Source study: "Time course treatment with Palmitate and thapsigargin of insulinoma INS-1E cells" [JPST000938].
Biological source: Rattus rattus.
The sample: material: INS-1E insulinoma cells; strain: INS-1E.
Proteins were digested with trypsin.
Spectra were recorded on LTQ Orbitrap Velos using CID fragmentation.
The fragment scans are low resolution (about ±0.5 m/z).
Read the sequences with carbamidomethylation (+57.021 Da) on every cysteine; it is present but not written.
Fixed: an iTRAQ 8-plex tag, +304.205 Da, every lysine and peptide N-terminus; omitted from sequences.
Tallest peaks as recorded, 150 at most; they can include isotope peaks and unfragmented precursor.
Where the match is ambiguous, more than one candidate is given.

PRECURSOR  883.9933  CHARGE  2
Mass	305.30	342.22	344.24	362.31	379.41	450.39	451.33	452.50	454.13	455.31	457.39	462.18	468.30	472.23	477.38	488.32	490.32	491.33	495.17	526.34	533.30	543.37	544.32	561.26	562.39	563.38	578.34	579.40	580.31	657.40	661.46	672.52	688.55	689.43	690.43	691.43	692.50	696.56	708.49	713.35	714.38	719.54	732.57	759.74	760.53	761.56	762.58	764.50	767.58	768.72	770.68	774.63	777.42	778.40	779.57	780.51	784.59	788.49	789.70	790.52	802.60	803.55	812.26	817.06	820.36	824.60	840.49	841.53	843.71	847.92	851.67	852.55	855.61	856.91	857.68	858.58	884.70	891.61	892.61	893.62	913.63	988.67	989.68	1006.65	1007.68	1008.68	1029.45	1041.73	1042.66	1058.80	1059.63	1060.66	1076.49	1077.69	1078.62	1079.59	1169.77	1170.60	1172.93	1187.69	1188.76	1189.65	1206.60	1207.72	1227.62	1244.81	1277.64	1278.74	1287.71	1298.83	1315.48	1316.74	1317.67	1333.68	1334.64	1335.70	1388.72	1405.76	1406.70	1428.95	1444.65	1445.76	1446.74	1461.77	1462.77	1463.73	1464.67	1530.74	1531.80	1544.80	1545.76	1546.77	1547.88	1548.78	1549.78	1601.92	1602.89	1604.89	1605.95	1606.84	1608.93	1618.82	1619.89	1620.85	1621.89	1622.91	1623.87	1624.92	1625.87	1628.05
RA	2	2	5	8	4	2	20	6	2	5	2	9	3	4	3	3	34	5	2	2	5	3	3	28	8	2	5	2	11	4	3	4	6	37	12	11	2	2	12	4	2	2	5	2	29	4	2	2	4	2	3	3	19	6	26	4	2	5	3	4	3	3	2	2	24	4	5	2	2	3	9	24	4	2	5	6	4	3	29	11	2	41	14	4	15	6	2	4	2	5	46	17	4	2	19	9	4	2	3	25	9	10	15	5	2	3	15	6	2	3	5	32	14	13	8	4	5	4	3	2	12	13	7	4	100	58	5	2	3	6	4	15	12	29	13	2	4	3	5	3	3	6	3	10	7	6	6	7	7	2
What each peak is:
ion	m/z
y1	451.33
y2	580.31
y3	708.49
y4	779.57
y5	892.61
y6	1007.68
y7	1078.62
y8	1206.60
y9	1277.64
y10	1405.76
b1	362.31
b2	490.32
b3	561.26
b4	689.43
b5	760.53
b7	988.67
b8	1059.63
b9	1187.69
b10	1316.74
y8-NH3	1189.65
b3-H2O	543.37
b3-NH3	544.32
a3	533.30
a4	661.46
y1+i	452.50
b2+i	491.33
y4+i	780.51
y5+i	893.62
b7+i	989.68
y6+i	1008.68
y7+i	1079.59
b9+i	1188.76
y8+i	1207.72
y9+i	1278.74
b10+i	1317.67
y10+i	1406.70
Possible sequences:
1. GQAQADLAQEK, 99%
Molecular formula: C61[13C]14H127N21[15N]2O25; Calculated mass: 1765.9784 Da; Precursor error: -3.6 ppm; Intensity explained: 43%; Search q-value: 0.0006; Measured neutral mass: 1765.972 Da